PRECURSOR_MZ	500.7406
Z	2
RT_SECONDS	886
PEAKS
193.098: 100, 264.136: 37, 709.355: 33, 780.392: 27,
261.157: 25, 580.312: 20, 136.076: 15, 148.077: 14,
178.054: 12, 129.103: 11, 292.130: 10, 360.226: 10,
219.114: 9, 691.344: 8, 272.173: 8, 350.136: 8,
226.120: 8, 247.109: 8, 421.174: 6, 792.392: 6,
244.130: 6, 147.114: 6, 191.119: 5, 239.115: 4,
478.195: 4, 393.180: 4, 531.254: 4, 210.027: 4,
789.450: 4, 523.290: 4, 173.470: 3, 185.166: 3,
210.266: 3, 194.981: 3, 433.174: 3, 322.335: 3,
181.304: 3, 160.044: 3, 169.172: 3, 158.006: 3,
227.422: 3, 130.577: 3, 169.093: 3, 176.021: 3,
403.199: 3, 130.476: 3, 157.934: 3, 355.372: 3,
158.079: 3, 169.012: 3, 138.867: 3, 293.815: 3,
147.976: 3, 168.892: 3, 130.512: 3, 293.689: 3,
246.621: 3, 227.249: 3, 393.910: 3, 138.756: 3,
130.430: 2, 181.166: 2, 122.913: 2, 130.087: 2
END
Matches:
1) [+57.0215]-YAEGYVNK: 90%
Molecular formula: C45H65N11O15
Precursor mass error: +0.5 ppm
Intensity explained: 66%
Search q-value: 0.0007
Source protein: Serine hydroxymethyltransferase (glyA, A0A2C9CE24)
Organism: Kuenenia stuttgartiensis
Order not fixed by the main ion series: none
Peak labels:
y1: 147.11
y2: 261.16
y3: 360.23
y4: 523.29
y5: 580.31
y6: 709.36
y7: 780.39
b2: 292.13
b3: 421.17
b4: 478.20
y1-H2O: 129.10
y1-NH3: 130.09
y2-NH3: 244.13
y6-H2O: 691.34
a1: 193.10
a2: 264.14
a3: 393.18
internal EGY: 350.14
immonium Y: 136.08

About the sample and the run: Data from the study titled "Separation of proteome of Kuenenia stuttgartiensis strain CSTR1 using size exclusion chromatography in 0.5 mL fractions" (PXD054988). Taxon: Candidatus Kuenenia stuttgartensis. Conditions of this sample: run type: fraction series; strain: CSTR1; material: cell extract; extract: size exclusion fraction F18 (0.5 mL); fraction: F18. The proteins underwent trypsin digestion. MS instrument: Orbitrap Fusion | fragmentation: HCD.